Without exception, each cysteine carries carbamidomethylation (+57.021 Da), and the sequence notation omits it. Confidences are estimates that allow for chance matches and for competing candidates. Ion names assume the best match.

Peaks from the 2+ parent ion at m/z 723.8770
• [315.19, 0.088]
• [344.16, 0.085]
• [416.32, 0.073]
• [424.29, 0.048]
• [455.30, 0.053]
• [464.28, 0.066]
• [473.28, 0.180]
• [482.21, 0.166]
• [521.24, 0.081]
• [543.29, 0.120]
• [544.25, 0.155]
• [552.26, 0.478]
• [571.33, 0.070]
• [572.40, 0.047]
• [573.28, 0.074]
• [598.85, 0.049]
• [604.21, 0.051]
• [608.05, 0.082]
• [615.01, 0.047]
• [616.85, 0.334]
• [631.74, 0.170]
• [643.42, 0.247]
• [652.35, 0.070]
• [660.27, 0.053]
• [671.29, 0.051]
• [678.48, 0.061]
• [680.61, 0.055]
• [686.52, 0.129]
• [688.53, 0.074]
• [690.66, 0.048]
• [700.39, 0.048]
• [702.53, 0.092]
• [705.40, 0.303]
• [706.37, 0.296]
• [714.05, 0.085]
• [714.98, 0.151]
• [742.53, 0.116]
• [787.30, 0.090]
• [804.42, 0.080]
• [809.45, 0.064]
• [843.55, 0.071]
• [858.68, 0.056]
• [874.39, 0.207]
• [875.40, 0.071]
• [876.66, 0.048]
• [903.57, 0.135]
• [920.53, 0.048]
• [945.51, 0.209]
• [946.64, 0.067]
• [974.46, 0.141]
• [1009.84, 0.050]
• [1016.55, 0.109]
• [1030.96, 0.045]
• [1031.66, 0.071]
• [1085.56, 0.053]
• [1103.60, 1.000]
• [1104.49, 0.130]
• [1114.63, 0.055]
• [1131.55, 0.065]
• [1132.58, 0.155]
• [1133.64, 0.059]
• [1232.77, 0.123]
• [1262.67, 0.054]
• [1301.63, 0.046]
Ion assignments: y3 = 315.19; y4 = 416.32; y5 = 473.28; y6 = 544.25; y7 = 643.42; y8 = 742.53; y9 = 843.55; y11 = 1103.60; y11++ = 552.26; y12 = 1232.77; y12++ = 616.85; b3 = 344.16; b5 = 604.21; b6 = 705.40; b7 = 804.42; b8 = 903.57; b9 = 974.46; b10 = 1031.66; b11 = 1132.58; y5-H2O = 455.30; y11-H2O = 1085.56; y11-H2O++ = 543.29; y12-H2O++ = 608.05; b11-H2O = 1114.63; prec-H2O++ = 714.98; y11 isotope = 1104.49; b11 isotope = 1133.64
Best hit: DVEPYTVVAGTPAK (firm, 99%)
Molecular formula: C65H103N15O22
Calculated monoisotopic mass: 1445.7402 Da
Precursor mass error: -0.5 ppm
Matched intensity: 60%
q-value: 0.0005
Taxon: Bacillus subtilis
Measured neutral mass: 1445.739 Da
Peptide ends: one end was not made by the enzyme
Residues whose order the peaks leave open: D1-V2, P4-Y5, P12-K14

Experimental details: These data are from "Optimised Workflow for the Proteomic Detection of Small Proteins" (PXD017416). Derived from Bacillus subtilis subsp. subtilis str. 168. Recorded for this sample: strain: 168 trp+; material: cells (intracellular proteins); extract: Lys-C digest; method: LTQ Orbitrap Elite, CID. The fragments were produced by CID. Fragment masses are of low resolution, good to about 0.5 m/z.